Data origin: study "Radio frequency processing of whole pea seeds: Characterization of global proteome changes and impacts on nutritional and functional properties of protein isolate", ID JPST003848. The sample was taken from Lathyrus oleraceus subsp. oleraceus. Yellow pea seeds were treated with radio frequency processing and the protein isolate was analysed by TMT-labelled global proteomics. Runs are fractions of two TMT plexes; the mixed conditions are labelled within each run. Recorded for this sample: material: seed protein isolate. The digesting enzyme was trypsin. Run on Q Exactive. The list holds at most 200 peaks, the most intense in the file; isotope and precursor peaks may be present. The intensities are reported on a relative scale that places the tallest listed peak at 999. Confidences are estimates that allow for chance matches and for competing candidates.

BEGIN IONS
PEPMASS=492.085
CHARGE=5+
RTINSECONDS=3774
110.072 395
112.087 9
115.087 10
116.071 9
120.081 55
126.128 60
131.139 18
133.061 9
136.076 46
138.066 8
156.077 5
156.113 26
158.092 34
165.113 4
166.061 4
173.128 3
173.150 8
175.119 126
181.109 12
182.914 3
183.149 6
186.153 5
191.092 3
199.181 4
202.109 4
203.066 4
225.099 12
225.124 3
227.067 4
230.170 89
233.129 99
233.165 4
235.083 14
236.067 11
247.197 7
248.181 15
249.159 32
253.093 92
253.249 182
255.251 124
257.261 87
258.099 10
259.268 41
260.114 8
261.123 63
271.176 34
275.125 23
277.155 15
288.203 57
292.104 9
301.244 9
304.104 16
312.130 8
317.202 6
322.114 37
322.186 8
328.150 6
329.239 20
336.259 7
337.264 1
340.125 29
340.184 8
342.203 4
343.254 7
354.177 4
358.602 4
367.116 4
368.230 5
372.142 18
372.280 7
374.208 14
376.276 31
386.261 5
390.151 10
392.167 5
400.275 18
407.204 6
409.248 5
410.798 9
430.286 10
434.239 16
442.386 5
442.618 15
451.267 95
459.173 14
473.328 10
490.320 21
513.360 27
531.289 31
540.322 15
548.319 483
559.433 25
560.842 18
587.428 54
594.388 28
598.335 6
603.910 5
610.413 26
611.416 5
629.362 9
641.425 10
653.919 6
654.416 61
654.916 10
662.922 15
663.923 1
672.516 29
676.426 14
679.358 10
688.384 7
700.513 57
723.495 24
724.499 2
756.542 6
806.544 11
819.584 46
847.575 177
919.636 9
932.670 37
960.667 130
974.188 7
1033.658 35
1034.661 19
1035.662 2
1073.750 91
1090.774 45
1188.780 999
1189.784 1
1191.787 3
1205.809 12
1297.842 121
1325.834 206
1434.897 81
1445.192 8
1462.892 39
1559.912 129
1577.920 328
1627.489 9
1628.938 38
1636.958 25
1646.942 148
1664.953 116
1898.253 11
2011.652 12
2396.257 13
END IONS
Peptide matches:
1. [TMT6plex]-K[TMT6plex]LFLLDHHDSIMPYLR	65%
2. [TMT6plex]-K[TMT6plex]LFILDHHDSLMPYLR	35%
Precursor neutral mass: 2455.389 Da
Annotation, taking the likeliest candidate:
| m/z | ion |
|---|---|
| 175.119 | y1+ |
| 288.203 | y2+ |
| 451.267 | y3+ |
| 548.319 | y4+ |
| 679.358 | y5+ |
| 340.184 | y5++ |
| 587.428 | b1+ |
| 700.513 | b2+ |
| 847.575 | b3+ |
| 960.667 | b4+ |
| 1073.750 | b5+ |
| 1188.780 | b6+ |
| 1325.834 | b7+ |
| 442.618 | b7+++ |
| 1462.892 | b8+ |
| 1577.920 | b9+ |
| 1664.953 | b10+ |
| 158.092 | y1-NH3+ |
| 271.176 | y2-NH3+ |
| 434.239 | y3-NH3+ |
| 531.289 | y4-NH3+ |
| 654.416 | b7-H2O++ |
| 1559.912 | b9-H2O+ |
| 1646.942 | b10-H2O+ |
| 559.433 | a1+ |
| 672.516 | a2+ |
| 819.584 | a3+ |
| 932.670 | a4+ |
| 1297.842 | a7+ |
| 1434.897 | a8+ |
| 1636.958 | a10+ |
| 203.066 | int. DS |
| 225.099 | int. DH-CO |
| 233.129 | int. PY-CO |
| 249.159 | int. YL-CO |
| 253.093 | int. DH |
| 261.123 | int. PY |
| 275.125 | int. HH |
| 277.155 | int. YL |
| 322.114 | int. HDS-H2O |
| 340.125 | int. HDS |
| 342.203 | int. LLD |
| 374.208 | int. PYL |
| 390.151 | int. DHH |
| 392.167 | int. MPY |
| 110.072 | immonium H |
| 112.087 | immonium R-NH3 |
| 120.081 | immonium F |
| 136.076 | immonium Y |
| 230.170 | tag ion |
| 126.128 | reporter |
| 131.139 | reporter |
| 654.916 | b7-H2O++ isotope |
| 1189.784 | b6+ isotope |